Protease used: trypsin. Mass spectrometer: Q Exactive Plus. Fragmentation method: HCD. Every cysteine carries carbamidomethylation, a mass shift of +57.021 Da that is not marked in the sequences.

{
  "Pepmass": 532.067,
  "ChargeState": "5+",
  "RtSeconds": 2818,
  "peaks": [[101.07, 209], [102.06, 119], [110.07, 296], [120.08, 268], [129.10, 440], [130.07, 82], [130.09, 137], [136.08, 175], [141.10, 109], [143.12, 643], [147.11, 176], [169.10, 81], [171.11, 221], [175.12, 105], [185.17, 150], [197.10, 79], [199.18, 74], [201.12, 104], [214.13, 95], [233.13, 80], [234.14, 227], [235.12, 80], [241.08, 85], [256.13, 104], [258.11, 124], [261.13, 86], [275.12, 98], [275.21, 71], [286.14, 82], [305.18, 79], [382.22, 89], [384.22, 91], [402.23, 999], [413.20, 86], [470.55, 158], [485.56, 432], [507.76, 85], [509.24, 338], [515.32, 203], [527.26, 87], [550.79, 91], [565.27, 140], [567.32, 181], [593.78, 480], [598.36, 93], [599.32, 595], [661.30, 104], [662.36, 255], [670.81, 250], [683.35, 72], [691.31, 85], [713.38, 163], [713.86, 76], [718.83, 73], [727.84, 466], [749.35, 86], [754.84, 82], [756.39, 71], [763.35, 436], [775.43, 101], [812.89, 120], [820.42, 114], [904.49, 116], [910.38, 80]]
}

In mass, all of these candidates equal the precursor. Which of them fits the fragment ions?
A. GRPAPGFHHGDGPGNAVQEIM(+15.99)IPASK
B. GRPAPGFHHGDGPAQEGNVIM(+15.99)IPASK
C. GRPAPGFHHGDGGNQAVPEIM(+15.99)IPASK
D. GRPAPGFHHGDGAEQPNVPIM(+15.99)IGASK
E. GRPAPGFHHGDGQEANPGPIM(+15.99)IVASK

Answer: A
Matched b and y ions: 20 for A, 14 for B, 15 for C, 10 for D and 10 for E.

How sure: 0.99
Assignments: 101.07 -> immonium Q, 102.06 -> immonium E, 110.07 -> immonium H, 120.08 -> immonium F, 129.10 -> y1-H2O, 130.09 -> y1-NH3, 141.10 -> int PA-CO, 143.12 -> int AV-CO, 147.11 -> y1, 169.10 -> int PA, 171.11 -> int AV, 197.10 -> b2-NH3, 214.13 -> b2, 233.13 -> int IM(+15.99)-CO, 234.14 -> y2, 256.13 -> int PAS, 258.11 -> int QE, 261.13 -> int IM(+15.99), 275.12 -> int HH, 305.18 -> y3, 382.22 -> b4, 384.22 -> y4-H2O, 402.23 -> y4, 485.56 -> b15+++, 509.24 -> b16+++, 515.32 -> y5, 565.27 -> b11++, 593.78 -> b12++, 598.36 -> y6-CH4SO, 662.36 -> y6, 670.81 -> b14++, 683.35 -> b7, 718.83 -> b15-H2O++, 727.84 -> b15++, 754.84 -> b16-NH3++, 763.35 -> b16++, 775.43 -> y7, 812.89 -> b17++, 820.42 -> b8, 904.49 -> y8